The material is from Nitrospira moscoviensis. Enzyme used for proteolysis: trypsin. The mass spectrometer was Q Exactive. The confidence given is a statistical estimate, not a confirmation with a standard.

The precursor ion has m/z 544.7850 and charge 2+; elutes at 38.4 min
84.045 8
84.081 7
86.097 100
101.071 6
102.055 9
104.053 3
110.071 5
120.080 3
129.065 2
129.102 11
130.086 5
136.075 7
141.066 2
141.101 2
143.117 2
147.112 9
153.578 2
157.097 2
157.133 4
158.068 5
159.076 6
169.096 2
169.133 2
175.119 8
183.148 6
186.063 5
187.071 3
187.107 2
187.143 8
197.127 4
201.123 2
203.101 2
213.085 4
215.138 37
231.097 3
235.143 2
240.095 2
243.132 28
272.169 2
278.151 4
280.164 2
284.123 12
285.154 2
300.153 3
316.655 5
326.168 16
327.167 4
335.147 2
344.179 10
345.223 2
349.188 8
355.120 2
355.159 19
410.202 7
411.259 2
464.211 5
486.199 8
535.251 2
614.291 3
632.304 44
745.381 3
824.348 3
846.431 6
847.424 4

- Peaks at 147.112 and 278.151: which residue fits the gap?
  Gap 131.039: methionine (M), residue mass 131.040.

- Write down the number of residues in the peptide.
  Length: 10 residues.

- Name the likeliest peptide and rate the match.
  IETIPADAMK [almost certain]

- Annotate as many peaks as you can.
  86.097: imm L/I
632.304: y6
215.138: a2
243.132: b2
355.159: int. PADA
326.168: b3-H2O
284.123: int. PAD
129.102: y1-H2O
344.179: b3
102.055: imm E
147.112: y1
84.045: imm E-H2O
486.199: int. PADAM
349.188: y3
84.081: imm K-NH3
846.431: y8
159.076: int. AD-CO
130.086: y1-NH3
316.655: y6^2
464.211: y4
278.151: y2
213.085: int. ET-H2O
231.097: int. ET
104.053: imm M
745.381: y7
187.071: int. AD
614.291: y6-H2O
535.251: y5
169.096: int. PA
141.101: int. PA-CO
203.101: int. ET-CO